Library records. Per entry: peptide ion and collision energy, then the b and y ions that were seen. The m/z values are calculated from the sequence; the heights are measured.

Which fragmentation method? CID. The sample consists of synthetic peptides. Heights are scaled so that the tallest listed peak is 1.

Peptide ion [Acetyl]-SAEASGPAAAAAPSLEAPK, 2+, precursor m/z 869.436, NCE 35
315.203; 0.050 "y3"
330.130; 0.040 "b3"
401.167; 0.060 "b4"
444.245; 0.020 "y4"
488.199; 0.040 "b5"
545.220; 0.020 "b6"
557.329; 0.010 "y5"
597.330; 0.100 "y13^2+"
625.841; 0.010 "y14^2+"
669.357; 0.050 "y15^2+"
704.875; 0.040 "y16^2+"
713.310; 0.070 "b8"
741.414; 1.000 "y7"
769.396; 0.010 "y17^2+"
784.347; 0.220 "b9"
804.915; 0.030 "y18^2+"
812.451; 0.550 "y8"
855.384; 0.290 "b10"
883.488; 0.380 "y9"
926.421; 0.450 "b11"
954.525; 0.390 "y10"
997.458; 0.690 "b12"
1025.563; 0.070 "y11"
1193.652; 0.180 "y13"
1250.674; 0.080 "y14"
1294.627; 0.020 "b15"
1337.706; 0.030 "y15"
1423.670; 0.040 "b16"
1494.707; 0.040 "b17"

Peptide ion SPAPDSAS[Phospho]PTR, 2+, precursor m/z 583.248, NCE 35
175.119; 0.030 "y1"
185.092; 0.160 "b2"
256.129; 0.510 "b3"
353.182; 0.040 "b4"
373.219; 0.380 "y3"
407.161; 0.310 "y7^2+"
455.687; 0.580 "y8^2+"
468.209; 0.110 "b5"
491.206; 0.990 "y9^2+"
540.218; 0.240 "y4"
555.241; 0.040 "b6"
611.255; 0.050 "y5"
626.278; 0.060 "b7"
698.287; 0.180 "y6"
793.276; 0.010 "b8"
813.314; 0.220 "y7"
910.367; 1.000 "y8"
981.404; 0.150 "y9"
991.377; 0.010 "b10"

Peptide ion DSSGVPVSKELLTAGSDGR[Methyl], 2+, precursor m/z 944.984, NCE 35
347.120; 0.040 "b4"
446.188; 0.050 "b5"
448.215; 0.030 "y4"
505.237; 0.160 "y5"
543.241; 0.010 "b6"
576.274; 0.130 "y6"
580.817; 0.020 "y11^2+"
624.333; 0.060 "y12^2+"
642.309; 0.030 "b7"
657.351; 0.010 "b13^2+"
673.867; 0.220 "y13^2+"
677.321; 0.250 "y7"
692.870; 0.010 "b14^2+"
722.394; 0.750 "y14^2+"
729.341; 0.020 "b8"
771.928; 0.040 "y15^2+"
790.405; 0.200 "y8"
800.439; 0.050 "y16^2+"
822.410; 0.020 "b17^2+"
843.955; 0.060 "y17^2+"
850.921; 0.010 "b18^2+"
887.471; 0.660 "y18^2+"
903.489; 0.250 "y9"
986.479; 0.060 "b10"
1032.532; 0.280 "y10"
1099.563; 0.030 "b11"
1160.627; 0.080 "y11"
1212.647; 0.070 "b12"
1247.659; 0.270 "y12"
1313.695; 0.030 "b13"
1346.727; 0.060 "y13"
1384.732; 0.040 "b14"
1441.753; 0.020 "b15"
1443.780; 1.000 "y14"
1528.785; 0.030 "b16"
1599.870; 0.010 "y16"
1643.812; 0.170 "b17"
1700.834; 0.020 "b18"

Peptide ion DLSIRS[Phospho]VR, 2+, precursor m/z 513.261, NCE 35
175.119; 0.090 "y1"
229.118; 0.040 "b2"
274.187; 0.030 "y2"
293.171; 0.010 "b5^2+"
299.147; 0.010 "y4^2+"
316.150; 0.290 "b3"
355.689; 0.020 "y5^2+"
376.671; 0.070 "b6^2+"
399.205; 0.430 "y6^2+"
426.205; 0.040 "b7^2+"
429.234; 0.040 "b4"
441.186; 0.030 "y3"
455.747; 1.000 "y7^2+"
585.336; 0.010 "b5"
597.287; 0.040 "y4"
752.334; 0.070 "b6"
797.403; 0.040 "y6"
851.402; 0.070 "b7"

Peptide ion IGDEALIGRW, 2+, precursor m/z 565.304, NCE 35
205.097; 0.100 "y1"
286.140; 0.100 "b3"
361.198; 0.090 "y2"
415.182; 0.090 "b4"
418.220; 1.000 "y3"
463.259; 0.170 "b9^2+"
480.251; 0.010 "y8^2+"
486.219; 0.230 "b5"
531.304; 0.690 "y4"
599.304; 0.320 "b6"
644.388; 0.450 "y5"
712.388; 0.380 "b7"
715.425; 0.230 "y6"
769.409; 0.040 "b8"
844.468; 0.060 "y7"
925.510; 0.350 "b9"
959.495; 0.070 "y8"
1016.516; 0.070 "y9"

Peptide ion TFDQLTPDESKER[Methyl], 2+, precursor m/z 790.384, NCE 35
249.123; 0.020 "b2"
318.177; 0.020 "y2"
364.150; 0.040 "b3"
437.717; 0.020 "y7^2+"
488.241; 0.030 "y8^2+"
492.209; 0.040 "b4"
533.304; 0.080 "y4"
544.783; 0.020 "y9^2+"
605.293; 0.090 "b5"
608.812; 0.100 "y10^2+"
662.347; 0.100 "y5"
666.326; 0.150 "y11^2+"
706.341; 0.110 "b6"
739.860; 0.060 "y12^2+"
777.374; 0.030 "y6"
874.427; 1.000 "y7"
918.420; 0.020 "b8"
975.474; 0.640 "y8"
1047.463; 0.010 "b9"
1088.558; 0.150 "y9"
1216.617; 0.010 "y10"
1331.644; 0.030 "y11"
1391.633; 0.050 "b12"